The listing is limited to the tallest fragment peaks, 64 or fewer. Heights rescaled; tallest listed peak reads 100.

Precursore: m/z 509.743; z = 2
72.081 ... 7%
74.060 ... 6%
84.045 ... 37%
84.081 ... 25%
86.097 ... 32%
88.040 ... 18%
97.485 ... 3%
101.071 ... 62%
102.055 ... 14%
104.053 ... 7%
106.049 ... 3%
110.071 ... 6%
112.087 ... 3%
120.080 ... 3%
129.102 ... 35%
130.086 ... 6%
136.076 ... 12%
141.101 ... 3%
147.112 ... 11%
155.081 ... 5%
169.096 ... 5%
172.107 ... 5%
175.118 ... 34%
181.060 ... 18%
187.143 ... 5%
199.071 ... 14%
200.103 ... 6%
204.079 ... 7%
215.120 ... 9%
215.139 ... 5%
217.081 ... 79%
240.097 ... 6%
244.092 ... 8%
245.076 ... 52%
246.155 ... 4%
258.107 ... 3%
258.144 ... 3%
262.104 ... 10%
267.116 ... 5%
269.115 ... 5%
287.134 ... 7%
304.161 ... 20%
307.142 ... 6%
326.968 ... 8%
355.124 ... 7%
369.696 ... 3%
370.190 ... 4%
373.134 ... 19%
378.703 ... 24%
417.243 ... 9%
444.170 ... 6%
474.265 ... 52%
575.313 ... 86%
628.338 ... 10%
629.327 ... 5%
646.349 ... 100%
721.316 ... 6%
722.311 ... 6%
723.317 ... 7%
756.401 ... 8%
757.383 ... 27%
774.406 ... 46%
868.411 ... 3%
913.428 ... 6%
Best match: DEQATGLER
Chance of being right: 0.99
Close rivals: none in contention
Modifications: none
Formula: C40H67N13O18
Share of listed intensity explained: 74%
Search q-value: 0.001
Observed mass: 1017.471 Da
Specificity: one end was not made by the enzyme
Peak annotations: {"immonium T": 74.060, "immonium E-18": 84.045, "immonium L/I": 86.097, "a1": 88.040, "immonium Q": 101.071, "immonium E": 102.055, "immonium R-17": 112.087, "QA-28 internal": 172.107, "y1": 175.118, "QA internal": 200.103, "a2": 217.081, "EQ-18 internal": 240.097, "b2": 245.076, "EQ internal": 258.107, "y2-17": 287.134, "y2": 304.161, "b3-18": 355.124, "b3": 373.134, "y7-18^2+": 378.703, "y3": 417.243, "b4": 444.170, "y4": 474.265, "y5": 575.313, "y6-18": 628.338, "y6-17": 629.327, "y6": 646.349, "y7-18": 756.401, "y7-17": 757.383, "y7": 774.406}

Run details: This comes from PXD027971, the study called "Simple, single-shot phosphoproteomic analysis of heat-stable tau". Species listed for the study: Macaca mulatta and Rattus norvegicus. Heat-stable (boiled, high salt, beta-mercaptoethanol) brain lysate; DTT or TCEP reduction, iodoacetamide alkylation, trypsin digestion, C18 desalting; total or TiO2-enriched phosphopeptides; nanoAcquity C18 140 min gradient, Q Exactive Plus, top-20 DDA HCD. Recorded for this sample: material: dorsolateral prefrontal cortex; time: 25.3 years of age; age group: aged; extract: heat-stable fraction, total lysate (unenriched). The proteins were cleaved with trypsin.